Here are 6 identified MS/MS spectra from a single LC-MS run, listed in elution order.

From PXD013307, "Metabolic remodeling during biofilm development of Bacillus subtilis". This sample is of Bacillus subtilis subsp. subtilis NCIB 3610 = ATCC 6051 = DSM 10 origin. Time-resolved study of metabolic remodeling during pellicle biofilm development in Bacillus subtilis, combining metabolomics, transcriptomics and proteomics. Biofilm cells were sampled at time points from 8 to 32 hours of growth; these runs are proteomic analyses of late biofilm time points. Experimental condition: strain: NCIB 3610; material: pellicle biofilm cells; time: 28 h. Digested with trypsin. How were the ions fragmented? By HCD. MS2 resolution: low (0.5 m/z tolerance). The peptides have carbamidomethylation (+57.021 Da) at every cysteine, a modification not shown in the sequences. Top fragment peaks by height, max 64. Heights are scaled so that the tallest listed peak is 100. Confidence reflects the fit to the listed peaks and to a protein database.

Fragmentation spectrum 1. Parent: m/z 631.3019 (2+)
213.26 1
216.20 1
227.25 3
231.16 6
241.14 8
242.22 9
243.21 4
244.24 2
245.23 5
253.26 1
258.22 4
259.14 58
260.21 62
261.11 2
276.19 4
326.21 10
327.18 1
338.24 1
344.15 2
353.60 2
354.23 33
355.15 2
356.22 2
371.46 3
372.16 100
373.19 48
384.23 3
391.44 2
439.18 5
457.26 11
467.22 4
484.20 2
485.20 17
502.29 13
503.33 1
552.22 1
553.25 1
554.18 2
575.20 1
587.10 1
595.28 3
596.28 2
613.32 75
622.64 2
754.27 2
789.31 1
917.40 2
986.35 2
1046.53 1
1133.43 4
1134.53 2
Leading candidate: KSEYSLYDEK
Reliability: 0.99
Modifications: none
Formula: C56H84N12O21
Cleavages seen: 5 of 9
From protein: Argininosuccinate synthase (argG, O34347)
Neutral mass: 1260.589 Da
Order not shown by the fragments: S2-S5, E9-K10
Peaks accounted for:
- y2, 276.19
- y3, 391.44
- y4, 554.18
- y9, 1133.43
- b5, 595.28
- y2-H2O, 258.22
- y2-NH3, 259.14
- b8-NH3(2+) or b8-H2O(2+), 485.20
- y9 iso1, 1134.53

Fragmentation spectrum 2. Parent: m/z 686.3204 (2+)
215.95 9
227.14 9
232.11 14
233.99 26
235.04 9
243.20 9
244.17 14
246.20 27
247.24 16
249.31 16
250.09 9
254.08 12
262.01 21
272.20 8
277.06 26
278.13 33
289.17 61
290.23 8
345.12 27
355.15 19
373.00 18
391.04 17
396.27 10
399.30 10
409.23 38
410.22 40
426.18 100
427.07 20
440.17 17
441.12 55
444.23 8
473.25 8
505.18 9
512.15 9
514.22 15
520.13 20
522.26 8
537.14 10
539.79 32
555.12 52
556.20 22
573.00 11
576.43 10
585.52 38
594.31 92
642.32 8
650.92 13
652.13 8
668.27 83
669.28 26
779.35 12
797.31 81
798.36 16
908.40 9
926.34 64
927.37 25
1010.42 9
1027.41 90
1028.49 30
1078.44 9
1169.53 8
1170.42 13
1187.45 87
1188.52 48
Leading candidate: AICTEELEHGGR
Reliability: 0.99
Modifications: only the fixed ones
Formula: C55H90N18O21S
Cleavages seen: 10 of 11
From protein: S-adenosylmethionine:tRNA ribosyltransferase-isomerase (queA, O32054)
Neutral mass: 1370.626 Da
Order not shown by the fragments: G11-R12
Peaks accounted for:
- y2, 232.11
- y3, 289.17
- y4, 426.18
- y5, 555.12
- y6, 668.27
- y7, 797.31
- y7(2+), 399.30
- y8, 926.34
- y9, 1027.41
- y9(2+), 514.22
- y10, 1187.45
- y10(2+), 594.31
- y11(2+), 650.92
- b3, 345.12
- y5-H2O, 537.14
- y7-H2O, 779.35
- y8-H2O, 908.40
- y9-NH3, 1010.42
- y10-NH3, 1170.42
- y4 iso1, 427.07
- y5 iso1, 556.20
- y6 iso1, 669.28
- y7 iso1, 798.36
- y8 iso1, 927.37
- y9 iso1, 1028.49
- y10 iso1, 1188.52

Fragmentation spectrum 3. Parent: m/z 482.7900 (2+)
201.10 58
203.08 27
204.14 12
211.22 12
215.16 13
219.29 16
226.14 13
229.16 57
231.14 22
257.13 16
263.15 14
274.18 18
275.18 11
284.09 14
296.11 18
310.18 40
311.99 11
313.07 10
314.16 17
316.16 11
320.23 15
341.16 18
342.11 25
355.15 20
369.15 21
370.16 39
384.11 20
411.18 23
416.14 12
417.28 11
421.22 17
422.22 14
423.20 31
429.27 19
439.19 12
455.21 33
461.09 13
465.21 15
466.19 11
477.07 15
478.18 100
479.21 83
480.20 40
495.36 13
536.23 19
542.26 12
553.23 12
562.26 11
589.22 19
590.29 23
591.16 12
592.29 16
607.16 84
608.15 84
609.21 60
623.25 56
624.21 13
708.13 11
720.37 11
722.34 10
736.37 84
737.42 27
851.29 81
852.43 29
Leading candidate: LDLSLLYK
Reliability: 0.99
Modifications: none
Formula: C46H77N9O13
Cleavages seen: 6 of 7
From protein: Uncharacterized protein YprB (yprB, P50837)
Neutral mass: 963.565 Da
Order not shown by the fragments: Y7-K8
Peaks accounted for:
- y2, 310.18
- y3, 423.20
- y4, 536.23
- y5, 623.25
- y6, 736.37
- y7, 851.29
- b2, 229.16
- b3, 342.11
- b5, 542.26
- b4-H2O, 411.18
- a2, 201.10
- a3, 314.16
- y5 iso1, 624.21
- y6 iso1, 737.42
- y7 iso1, 852.43

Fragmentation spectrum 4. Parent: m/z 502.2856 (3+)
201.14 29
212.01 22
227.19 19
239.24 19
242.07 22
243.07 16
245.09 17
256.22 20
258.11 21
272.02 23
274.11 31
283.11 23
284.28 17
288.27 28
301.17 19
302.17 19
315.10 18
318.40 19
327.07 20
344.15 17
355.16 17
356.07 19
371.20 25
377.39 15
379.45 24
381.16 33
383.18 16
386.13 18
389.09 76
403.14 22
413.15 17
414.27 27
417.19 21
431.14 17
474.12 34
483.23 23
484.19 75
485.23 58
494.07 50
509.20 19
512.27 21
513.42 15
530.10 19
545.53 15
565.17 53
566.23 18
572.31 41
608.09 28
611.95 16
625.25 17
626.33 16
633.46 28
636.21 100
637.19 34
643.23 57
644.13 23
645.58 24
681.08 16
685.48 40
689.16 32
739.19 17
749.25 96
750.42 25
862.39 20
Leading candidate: ASAVSNILIAAIM(+15.99)SK
Reliability: 0.99
Modifications: oxidation on M13
Formula: C65H117N17O21S
Cleavages seen: 7 of 14
From protein: Homoserine kinase (thrB, P04948)
Neutral mass: 1503.835 Da
Order not shown by the fragments: A1-N6, M13-K15
Peaks accounted for:
- y3, 381.16
- y4, 494.07
- y5, 565.17
- y6, 636.21
- y7, 749.25
- y8, 862.39
- b6, 530.10
- b7, 643.23
- b3-H2O, 212.01
- b7-H2O, 625.25
- y5 iso1, 566.23
- y6 iso1, 637.19
- b7 iso1, 644.13
- y7 iso1, 750.42

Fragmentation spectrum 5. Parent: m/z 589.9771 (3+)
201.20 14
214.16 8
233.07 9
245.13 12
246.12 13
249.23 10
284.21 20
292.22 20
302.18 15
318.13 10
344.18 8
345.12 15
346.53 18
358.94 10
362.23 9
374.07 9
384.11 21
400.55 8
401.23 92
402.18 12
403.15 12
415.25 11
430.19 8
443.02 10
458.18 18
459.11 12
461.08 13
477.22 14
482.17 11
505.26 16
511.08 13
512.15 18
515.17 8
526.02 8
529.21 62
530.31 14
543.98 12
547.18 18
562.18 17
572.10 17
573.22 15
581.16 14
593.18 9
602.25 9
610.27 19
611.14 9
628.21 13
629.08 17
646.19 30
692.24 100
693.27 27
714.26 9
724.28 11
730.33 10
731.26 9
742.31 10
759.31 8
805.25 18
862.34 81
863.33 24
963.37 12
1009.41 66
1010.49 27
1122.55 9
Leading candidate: STLMNVLFGLYQPER
Reliability: 0.99
Modifications: none
Formula: C80H126N20O23S
Cleavages seen: 9 of 14
From protein: Guanosine import ATP-binding protein NupO (nupO, O05253)
Neutral mass: 1766.909 Da
Order not shown by the fragments: S1-L3, M4-N5, P13-R15
Peaks accounted for:
- y3, 401.23
- y3(2+), 201.20
- y4, 529.21
- y5, 692.24
- y6, 805.25
- y6(2+), 403.15
- y7, 862.34
- y8, 1009.41
- y8(2+), 505.26
- y9, 1122.55
- y9(2+), 562.18
- b3, 302.18
- b5, 547.18
- b6, 646.19
- b7, 759.31
- b9, 963.37
- b9(2+), 482.17
- y3-NH3, 384.11
- y4-NH3, 512.15
- b6-H2O, 628.21
- y3 iso1, 402.18
- y4 iso1, 530.31
- y5 iso1, 693.27
- y7 iso1, 863.33
- y8 iso1, 1010.49

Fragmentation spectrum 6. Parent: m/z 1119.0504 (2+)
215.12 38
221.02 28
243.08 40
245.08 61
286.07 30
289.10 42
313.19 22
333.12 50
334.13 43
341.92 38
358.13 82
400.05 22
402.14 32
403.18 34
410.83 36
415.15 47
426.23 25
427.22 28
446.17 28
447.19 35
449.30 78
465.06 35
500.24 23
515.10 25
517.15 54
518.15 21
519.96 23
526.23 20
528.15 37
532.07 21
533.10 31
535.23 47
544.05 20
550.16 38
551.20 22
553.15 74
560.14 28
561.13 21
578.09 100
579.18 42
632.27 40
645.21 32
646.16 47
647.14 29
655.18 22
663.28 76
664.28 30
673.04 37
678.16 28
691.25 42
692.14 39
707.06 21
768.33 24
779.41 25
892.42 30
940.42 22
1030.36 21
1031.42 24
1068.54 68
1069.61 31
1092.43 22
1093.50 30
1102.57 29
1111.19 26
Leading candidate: YGLDEIPEDIAELFDAIGEK
Reliability: 0.99
Modifications: none
Formula: C101H153N21O36
Cleavages seen: 11 of 19
From protein: Ribosome biogenesis GTPase A (rbgA, O31743)
Neutral mass: 2236.086 Da
Order not shown by the fragments: Y1-G2, L3-D4, P7-I10, A11-E12, G18-K20
Peaks accounted for:
- y3, 333.12
- y4, 446.17
- y5, 517.15
- y6, 632.27
- y7, 779.41
- y8, 892.42
- y10, 1092.43
- b2, 221.02
- b4, 449.30
- b5, 578.09
- b6, 691.25
- y5-NH3, 500.24
- b5-H2O, 560.14
- a5, 550.16
- a6, 663.28
- y5 iso1, 518.15
- b5 iso1, 579.18